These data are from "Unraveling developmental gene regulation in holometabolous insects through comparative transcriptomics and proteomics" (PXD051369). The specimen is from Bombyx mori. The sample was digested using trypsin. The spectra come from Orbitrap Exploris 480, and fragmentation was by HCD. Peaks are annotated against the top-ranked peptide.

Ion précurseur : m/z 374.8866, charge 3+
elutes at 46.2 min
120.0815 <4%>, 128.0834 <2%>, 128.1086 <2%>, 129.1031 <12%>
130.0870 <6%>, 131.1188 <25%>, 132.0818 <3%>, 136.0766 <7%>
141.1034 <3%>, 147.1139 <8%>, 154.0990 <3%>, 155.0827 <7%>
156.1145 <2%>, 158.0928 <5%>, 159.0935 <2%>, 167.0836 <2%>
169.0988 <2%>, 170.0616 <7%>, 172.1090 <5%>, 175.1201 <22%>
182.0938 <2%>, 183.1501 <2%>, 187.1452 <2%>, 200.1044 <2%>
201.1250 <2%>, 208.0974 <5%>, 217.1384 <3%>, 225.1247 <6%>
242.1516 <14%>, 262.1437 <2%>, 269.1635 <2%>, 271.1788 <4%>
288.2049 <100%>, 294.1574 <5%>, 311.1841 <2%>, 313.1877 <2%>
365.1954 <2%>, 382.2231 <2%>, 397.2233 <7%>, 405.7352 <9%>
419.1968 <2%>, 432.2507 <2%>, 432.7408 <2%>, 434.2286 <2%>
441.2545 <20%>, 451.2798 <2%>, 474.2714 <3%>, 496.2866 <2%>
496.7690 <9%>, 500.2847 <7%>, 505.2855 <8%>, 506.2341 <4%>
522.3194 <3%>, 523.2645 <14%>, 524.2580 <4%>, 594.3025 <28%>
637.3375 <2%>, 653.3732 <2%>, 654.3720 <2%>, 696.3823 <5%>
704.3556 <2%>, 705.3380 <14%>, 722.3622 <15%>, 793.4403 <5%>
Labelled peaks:
141.1034: int(AP-CO)
155.0827: int(PG)
158.0928: y1-NH3
169.0988: int(AP)
172.1090: int(QA-CO)
175.1201: y1
200.1044: int(QA)
225.1247: b2-NH3
242.1516: b2
271.1788: y2-NH3
288.2049: y2
311.1841: int(PGR)
313.1877: b3
382.2231: int(APGR)
397.2233: y7-NH3^2
405.7352: y7^2
432.2507: y8-H2O^2
432.7408: y8-NH3^2
441.2545: y8^2
496.7690: y9-NH3^2
500.2847: y4
505.2855: y9^2
523.2645: int(PGRPD)
696.3823: y6-NH3
793.4403: y7-NH3
Candidates:
1. LQAPGRPDLR (confidence 0.99)
Modified residues: none
Elemental formula: C48H83N17O14
Calculated monoisotopic mass: 1121.6305 Da
Precursor error: +6.6 ppm
Backbone bonds with an ion: 6 of 9
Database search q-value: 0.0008
Protein: Ecdysteroid 22-phosphate (eck, Q0PCR8)
Residues: 48-57
Protein's organism: Bombyx mori
Residues the ladder does not order: P4-R6, P7-D8